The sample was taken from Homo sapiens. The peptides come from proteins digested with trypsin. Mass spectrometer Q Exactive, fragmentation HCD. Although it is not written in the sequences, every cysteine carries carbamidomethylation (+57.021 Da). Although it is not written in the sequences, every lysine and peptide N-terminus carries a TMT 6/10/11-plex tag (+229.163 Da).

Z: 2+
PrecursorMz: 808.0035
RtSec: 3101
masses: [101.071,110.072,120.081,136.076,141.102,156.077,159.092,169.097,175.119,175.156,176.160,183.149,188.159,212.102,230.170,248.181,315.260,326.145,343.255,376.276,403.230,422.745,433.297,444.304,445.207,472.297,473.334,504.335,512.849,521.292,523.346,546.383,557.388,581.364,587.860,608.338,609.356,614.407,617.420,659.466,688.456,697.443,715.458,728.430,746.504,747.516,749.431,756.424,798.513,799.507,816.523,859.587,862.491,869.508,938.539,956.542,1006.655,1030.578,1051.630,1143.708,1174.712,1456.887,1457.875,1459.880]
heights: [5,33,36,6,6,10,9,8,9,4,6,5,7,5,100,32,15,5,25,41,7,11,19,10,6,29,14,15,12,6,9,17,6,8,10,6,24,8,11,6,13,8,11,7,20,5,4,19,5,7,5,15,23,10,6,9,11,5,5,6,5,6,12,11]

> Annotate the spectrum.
{"110.072": "Imm-H", "120.081": "Imm-F", "230.170": "whole tag", "315.260": "a(1)", "343.255": "b(1)", "376.276": "y(1)", "433.297": "y(2)", "444.304": "a(2)", "472.297": "b(2)", "546.383": "y(3)", "581.364": "a(3)", "609.356": "b(3)", "659.466": "y(4)", "728.430": "a(4)", "746.504": "y(5)", "756.424": "b(4)", "859.587": "y(6)", "869.508": "b(5)", "938.539": "b(6)-H2O", "956.542": "b(6)", "1006.655": "y(7)", "1143.708": "y(8)"}

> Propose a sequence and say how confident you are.
#1 IEHFISILGK, secure